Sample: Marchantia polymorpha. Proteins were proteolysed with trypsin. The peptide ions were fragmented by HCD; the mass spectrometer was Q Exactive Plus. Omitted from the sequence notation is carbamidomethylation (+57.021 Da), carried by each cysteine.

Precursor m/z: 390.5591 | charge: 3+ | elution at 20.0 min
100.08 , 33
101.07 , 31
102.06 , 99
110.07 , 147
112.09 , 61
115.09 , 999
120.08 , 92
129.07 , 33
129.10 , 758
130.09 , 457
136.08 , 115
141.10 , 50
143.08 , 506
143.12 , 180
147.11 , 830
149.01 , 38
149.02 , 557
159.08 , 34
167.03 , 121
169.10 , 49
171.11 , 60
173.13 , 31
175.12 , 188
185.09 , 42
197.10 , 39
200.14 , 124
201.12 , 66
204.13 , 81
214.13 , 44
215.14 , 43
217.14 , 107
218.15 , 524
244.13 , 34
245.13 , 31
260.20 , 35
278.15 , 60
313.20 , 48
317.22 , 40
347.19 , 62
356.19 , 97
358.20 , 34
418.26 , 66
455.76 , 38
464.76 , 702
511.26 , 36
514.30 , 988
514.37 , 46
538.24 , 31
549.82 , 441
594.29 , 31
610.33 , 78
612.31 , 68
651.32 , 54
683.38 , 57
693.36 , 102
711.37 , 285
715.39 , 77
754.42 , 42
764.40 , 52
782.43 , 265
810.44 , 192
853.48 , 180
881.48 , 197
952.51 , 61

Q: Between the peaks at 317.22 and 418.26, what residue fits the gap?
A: The distance between the peaks is 101.04, which fits the residue mass of threonine (T), 101.05.

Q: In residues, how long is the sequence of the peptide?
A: 12 residues long.

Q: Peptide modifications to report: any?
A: No modifications to list.

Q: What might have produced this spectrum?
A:
1. AAVGRPAETVAK | high

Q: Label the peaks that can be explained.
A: imm. E = 102.06; imm. R-NH3 = 112.09; a(2) = 115.09; y(1)-H2O = 129.10; y(1)-NH3 = 130.09; int(PA-CO) = 141.10; b(2) = 143.08; int(AV-CO) = 143.12; y(1) = 147.11; int(PA) = 169.10; int(AV) = 171.11; y(2)-H2O = 200.14; y(2)-NH3 = 201.12; int(GR) = 214.13; y(2) = 218.15; int(VGR) = 313.20; y(3) = 317.22; y(7)++ = 358.20; y(4) = 418.26; y(9)-H2O++ = 455.76; y(9)++ = 464.76; y(10)++ = 514.30; y(11)++ = 549.82; y(7) = 715.39; y(8)-H2O = 853.48; b(10) = 952.51

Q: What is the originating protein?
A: Proteasome activator subunit 4 (AXG93_1217s1220, A0A176VSX2), residues 1570 to 1581; it is shared, with other genes numbering 1.

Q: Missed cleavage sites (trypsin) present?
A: No missed cleavages.

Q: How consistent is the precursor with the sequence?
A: The expected m/z is 390.5594, making the error -0.8 ppm.

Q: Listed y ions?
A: y1, y2, y3, y4, y7, y9, y10 and y11.